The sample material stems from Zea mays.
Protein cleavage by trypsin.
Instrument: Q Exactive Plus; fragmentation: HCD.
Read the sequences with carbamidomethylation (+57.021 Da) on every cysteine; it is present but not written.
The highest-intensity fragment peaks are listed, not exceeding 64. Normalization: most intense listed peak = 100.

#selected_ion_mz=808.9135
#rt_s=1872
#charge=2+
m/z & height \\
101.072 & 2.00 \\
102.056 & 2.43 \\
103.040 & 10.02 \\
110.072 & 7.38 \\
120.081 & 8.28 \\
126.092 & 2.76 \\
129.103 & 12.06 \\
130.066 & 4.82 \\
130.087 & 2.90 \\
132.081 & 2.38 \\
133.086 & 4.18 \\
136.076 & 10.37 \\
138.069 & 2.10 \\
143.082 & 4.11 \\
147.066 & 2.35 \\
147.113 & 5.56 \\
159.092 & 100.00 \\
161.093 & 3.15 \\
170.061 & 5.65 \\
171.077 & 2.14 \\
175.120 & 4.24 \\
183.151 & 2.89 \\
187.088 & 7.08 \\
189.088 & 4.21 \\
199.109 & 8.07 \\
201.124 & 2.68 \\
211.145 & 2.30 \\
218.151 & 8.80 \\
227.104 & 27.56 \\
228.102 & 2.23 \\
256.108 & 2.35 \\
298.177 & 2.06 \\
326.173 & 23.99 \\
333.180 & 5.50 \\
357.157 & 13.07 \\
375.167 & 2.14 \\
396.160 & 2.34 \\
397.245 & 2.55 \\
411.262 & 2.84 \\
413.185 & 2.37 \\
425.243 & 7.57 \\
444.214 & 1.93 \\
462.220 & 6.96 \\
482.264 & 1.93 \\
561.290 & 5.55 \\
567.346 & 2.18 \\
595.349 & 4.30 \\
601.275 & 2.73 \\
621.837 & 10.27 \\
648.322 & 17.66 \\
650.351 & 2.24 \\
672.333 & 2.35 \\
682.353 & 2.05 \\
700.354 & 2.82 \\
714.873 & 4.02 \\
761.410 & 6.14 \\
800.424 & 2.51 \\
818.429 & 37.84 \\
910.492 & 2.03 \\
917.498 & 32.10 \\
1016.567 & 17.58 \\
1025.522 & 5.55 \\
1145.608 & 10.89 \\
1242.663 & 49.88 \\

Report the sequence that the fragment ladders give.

Precursor neutral mass is 1615.812 Da (m/z 808.9135, charge state 2+).

Here is the y series, read from the C-terminus and starting from water plus a proton (19.018):
y1 147.113: +128.095 = K
y2 218.151: +71.038 = A
y3 333.180: +115.029 = D
y4 462.220: +129.040 = E
y5 561.290: +99.070 = V
y6 648.322: +87.032 = S
y7 761.410: +113.088 = L/I
y8 818.429: +57.019 = G
y9 917.498: +99.069 = V
y10 1016.567: +99.069 = V
y11 1145.608: +129.041 = E
y12 1242.663: +97.055 = P
Step from the final y ion to the whole peptide (MH+): 374.16 = a gap of unknown composition

In the b series, reading runs from the N-terminus and begins at a proton (1.007):
b2 189.088: +188.081 = tentatively G + M, or S + T, order unknown
b3 375.167: +186.079 = W

So far the sequence reads <gap 188.081>WPEVVGLSVEDAK, with masses in place of the unread parts. L is written for L/I.

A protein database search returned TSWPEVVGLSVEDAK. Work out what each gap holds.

The gap of 188.081 is TS, calculated 188.080.
Calculated mass 1615.809 Da; observed 1615.812 Da.

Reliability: secure, 99%
Identified fragments: 159.09 = imm(W); 1242.66 = y12; 818.43 = y8; 917.50 = y9; 227.10 = int(PE); 326.17 = int(PEV); 648.32 = y6; 1016.57 = y10; 357.16 = b3-18; 129.10 = y1-18; 1145.61 = y11; 621.84 = y12(2+); 218.15 = y2; 199.11 = int(PE-28); 425.24 = int(PEVV); 462.22 = y4; 761.41 = y7; 147.11 = y1; 561.29 = y5; 333.18 = y3; 595.35 = int(PEVVGL); 189.09 = b2; 714.87 = y13(2+); 161.09 = a2; 130.09 = y1-17; 201.12 = y2-17; 102.06 = imm(E); 413.19 = int(WPE); 171.08 = b2-18; 375.17 = b3; 444.21 = y4-18; 482.26 = int(PEVVG)